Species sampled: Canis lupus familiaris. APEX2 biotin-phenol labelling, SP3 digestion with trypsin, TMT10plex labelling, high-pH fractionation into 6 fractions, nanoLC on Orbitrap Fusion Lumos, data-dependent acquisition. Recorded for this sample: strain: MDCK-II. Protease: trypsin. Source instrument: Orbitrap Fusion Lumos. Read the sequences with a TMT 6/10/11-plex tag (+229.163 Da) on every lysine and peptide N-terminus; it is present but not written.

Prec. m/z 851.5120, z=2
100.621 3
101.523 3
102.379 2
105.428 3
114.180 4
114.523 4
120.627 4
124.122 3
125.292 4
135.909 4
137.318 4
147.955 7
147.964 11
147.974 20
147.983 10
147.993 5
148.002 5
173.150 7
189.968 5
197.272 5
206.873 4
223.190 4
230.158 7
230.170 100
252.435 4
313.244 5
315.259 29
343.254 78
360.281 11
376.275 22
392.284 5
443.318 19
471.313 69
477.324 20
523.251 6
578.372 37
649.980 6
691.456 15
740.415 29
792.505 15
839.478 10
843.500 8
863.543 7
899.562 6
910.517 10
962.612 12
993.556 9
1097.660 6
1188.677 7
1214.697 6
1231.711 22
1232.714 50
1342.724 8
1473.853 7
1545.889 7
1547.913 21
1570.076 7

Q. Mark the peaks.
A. {"376.275": "y1 +K", "477.324": "y2 +T", "578.372": "y3 +T", "691.456": "y4 +I", "792.505": "y5 +T", "863.543": "y6 +A", "962.612": "y7 +V", "1231.711": "y10 +PGD", "343.254": "b1 +L", "471.313": "b2 +Q", "740.415": "b5 +PGD", "839.478": "b6 +V", "910.517": "b7 +A", "993.556": "b8-H2O", "315.259": "a1", "443.318": "a2", "230.170": "tag ion"}

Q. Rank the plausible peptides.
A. LQPGDVATITTK - secure, 99%

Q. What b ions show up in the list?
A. b1, b2, b5, b6 and b7.

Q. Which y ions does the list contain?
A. y1, y2, y3, y4, y5, y6, y7 and y10.